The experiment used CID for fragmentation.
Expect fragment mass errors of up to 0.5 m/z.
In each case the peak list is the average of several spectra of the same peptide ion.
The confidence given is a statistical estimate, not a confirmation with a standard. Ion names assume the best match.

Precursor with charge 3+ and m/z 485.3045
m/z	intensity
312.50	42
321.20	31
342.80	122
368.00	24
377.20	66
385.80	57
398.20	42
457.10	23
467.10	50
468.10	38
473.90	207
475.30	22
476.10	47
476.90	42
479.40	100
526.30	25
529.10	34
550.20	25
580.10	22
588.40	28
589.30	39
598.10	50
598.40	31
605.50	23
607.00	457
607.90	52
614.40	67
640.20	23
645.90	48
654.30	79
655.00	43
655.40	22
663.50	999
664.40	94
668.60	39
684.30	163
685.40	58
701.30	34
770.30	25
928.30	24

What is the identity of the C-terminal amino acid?
Residue: lysine (K).

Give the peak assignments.
ion	m/z
y4	473.90
y6	684.30
y6^2	342.80
y8	928.30
y11^2	607.00
y12^2	663.50
b4	398.20
b5	526.30
b6^2	321.20
b7	770.30
precursor-H2O^3	479.40
y6 iso1	685.40

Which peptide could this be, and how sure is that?
1. KLGVKDEPLTLLK (0.99)

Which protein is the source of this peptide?
Uncharacterized protein YkgE (ykgE, P77252), residues 143 to 155.

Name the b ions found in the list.
b4, b5, b6 and b7.

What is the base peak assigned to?
m/z 663.50, ion y12^2, the last 12 residues (LGVKDEPLTLLK), charge 2+.